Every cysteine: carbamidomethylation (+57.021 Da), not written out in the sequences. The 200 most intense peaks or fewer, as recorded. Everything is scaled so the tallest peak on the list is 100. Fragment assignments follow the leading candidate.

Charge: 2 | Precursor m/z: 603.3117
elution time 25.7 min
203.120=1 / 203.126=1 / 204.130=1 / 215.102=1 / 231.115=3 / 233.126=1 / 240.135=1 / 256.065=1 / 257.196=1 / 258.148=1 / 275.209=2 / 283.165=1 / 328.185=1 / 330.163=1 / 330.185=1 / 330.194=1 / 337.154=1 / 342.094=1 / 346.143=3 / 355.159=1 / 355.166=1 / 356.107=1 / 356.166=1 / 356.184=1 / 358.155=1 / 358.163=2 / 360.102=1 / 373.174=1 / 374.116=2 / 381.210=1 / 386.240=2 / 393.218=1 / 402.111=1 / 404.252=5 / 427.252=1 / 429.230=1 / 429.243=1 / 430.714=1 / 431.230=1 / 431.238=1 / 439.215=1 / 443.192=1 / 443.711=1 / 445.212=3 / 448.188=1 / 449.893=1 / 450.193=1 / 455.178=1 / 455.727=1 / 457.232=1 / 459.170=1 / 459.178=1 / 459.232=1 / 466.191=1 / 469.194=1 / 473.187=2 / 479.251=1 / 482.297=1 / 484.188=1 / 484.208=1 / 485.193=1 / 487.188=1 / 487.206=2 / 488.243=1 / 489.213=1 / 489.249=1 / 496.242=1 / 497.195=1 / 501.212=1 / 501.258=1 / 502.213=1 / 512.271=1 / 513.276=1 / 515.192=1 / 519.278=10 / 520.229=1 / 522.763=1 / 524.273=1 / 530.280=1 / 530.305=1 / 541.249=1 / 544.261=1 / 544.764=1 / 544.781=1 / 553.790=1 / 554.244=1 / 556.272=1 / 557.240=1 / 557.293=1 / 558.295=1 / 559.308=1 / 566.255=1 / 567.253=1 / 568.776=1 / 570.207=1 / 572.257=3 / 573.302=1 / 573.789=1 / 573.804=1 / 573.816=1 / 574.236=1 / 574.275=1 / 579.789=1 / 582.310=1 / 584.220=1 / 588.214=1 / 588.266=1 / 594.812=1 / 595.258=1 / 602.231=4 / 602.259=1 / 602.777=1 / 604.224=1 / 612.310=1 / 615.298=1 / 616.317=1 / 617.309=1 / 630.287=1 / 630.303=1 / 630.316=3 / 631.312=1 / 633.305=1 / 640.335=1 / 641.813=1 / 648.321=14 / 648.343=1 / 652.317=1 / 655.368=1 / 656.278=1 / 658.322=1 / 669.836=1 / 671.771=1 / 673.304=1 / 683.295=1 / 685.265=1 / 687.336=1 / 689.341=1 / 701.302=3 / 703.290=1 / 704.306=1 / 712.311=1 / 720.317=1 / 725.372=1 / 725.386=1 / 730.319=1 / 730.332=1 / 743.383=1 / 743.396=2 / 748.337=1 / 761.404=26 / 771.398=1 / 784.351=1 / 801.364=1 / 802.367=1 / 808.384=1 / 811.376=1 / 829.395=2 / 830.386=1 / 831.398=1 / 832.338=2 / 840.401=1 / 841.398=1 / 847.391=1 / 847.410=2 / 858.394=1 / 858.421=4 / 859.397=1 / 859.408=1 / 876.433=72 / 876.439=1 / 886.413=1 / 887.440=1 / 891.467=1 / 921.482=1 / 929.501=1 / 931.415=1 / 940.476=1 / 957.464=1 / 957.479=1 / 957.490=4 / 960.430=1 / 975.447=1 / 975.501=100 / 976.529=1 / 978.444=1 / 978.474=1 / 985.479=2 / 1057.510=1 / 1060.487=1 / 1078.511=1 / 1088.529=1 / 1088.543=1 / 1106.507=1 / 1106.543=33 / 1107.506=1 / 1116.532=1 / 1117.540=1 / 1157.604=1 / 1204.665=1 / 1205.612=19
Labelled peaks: 275.209 -> y2 +KK; 404.252 -> y3 +E; 519.278 -> y4 +D; 648.321 -> y5 +E; 761.404 -> y6 +L; 381.210 -> y6 2+; 876.433 -> y7 +D; 975.501 -> y8 +V; 1106.543 -> y9 +M; 231.115 -> b2 +VM; 330.185 -> b3 +V; 445.212 -> b4 +D; 687.336 -> b6 +LE; 931.415 -> b8 +DE; 257.196 -> y2-H2O; 386.240 -> y3-H2O; 630.316 -> y5-H2O; 743.396 -> y6-H2O; 858.421 -> y7-H2O; 859.408 -> y7-NH3; 957.490 -> y8-H2O; 479.251 -> y8-H2O 2+; 1088.529 -> y9-H2O; 544.764 -> y9-H2O 2+; 784.351 -> b7-H2O; 203.120 -> a2; 1205.612 -> precursor; 215.102 -> internal VD; 328.185 -> internal VDL; 346.143 -> internal MVD; 355.159 -> internal DEK-H2O; 358.163 -> internal DLE; 373.174 -> internal DEK; 457.232 -> internal VDLE; 459.232 -> internal MVDL; 473.187 -> internal DLED; 487.206 -> internal LEDE; 502.213 -> internal EDEK
Candidates:
* VMVDLEDEKK (prob. 0.99)
Molecular formula: C51H88N12O19S
Calculated monoisotopic mass: 1204.6009 Da

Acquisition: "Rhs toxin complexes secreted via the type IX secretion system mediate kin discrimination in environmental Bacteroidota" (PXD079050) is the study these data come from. Material from Chryseobacterium nematophagum was analysed. Protease: trypsin. Source instrument: timsTOF HT.